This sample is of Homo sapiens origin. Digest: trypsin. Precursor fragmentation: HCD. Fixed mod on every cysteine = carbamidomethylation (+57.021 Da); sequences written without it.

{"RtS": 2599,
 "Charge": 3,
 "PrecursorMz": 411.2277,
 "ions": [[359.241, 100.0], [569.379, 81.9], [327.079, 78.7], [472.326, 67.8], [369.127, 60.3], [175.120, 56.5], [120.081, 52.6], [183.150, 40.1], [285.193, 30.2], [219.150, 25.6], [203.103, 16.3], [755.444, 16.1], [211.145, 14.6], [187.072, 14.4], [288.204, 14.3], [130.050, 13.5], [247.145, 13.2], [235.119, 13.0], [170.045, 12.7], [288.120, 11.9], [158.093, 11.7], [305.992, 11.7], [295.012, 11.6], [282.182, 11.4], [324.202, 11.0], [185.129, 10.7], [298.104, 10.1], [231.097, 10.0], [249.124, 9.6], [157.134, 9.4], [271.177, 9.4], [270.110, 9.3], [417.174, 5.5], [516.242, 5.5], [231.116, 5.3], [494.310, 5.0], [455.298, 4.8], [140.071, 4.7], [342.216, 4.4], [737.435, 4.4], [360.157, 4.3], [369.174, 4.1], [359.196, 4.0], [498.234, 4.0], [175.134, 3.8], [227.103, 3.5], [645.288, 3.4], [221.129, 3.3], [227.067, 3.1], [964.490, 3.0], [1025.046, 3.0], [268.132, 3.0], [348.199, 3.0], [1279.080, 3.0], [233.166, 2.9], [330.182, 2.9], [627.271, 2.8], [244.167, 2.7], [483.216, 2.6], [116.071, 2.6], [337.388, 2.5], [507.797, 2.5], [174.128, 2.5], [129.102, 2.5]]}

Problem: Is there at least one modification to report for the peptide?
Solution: No, none to report.

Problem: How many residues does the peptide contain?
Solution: Peptide length = 11 residues.

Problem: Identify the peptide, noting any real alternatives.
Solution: VFTEGEPLALR
Probability correct: 99%

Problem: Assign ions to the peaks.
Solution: y1 +R = 175.120, y2 +L = 288.204, y3 +A = 359.241, y4 +L = 472.326, y5 +P = 569.379, y5^2 = 285.193, y7 +GE = 755.444, b2 +VF = 247.145, y1-17 = 158.093, y2-17 = 271.177, y3-17 = 342.216, y4-17 = 455.298, y7-18 = 737.435, b3-18 = 330.182, b5-18 = 516.242, b6-18 = 645.288, a2 = 219.150, internal LA-28 = 157.134, internal PL-28 = 183.150, internal LA = 185.129, internal EG = 187.072, internal TE-28 = 203.103, internal PL = 211.145, internal FT-28 = 221.129, internal EP = 227.103, internal TE = 231.097, internal FT-18 = 231.116, internal FT = 249.124, internal TEG-18 = 270.110, internal PLA = 282.182, internal TEG = 288.120, imm F = 120.081

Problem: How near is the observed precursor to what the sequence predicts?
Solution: The calculated m/z comes out at 411.2276, for an error of +0.4 ppm.

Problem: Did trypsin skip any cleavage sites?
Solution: There are none.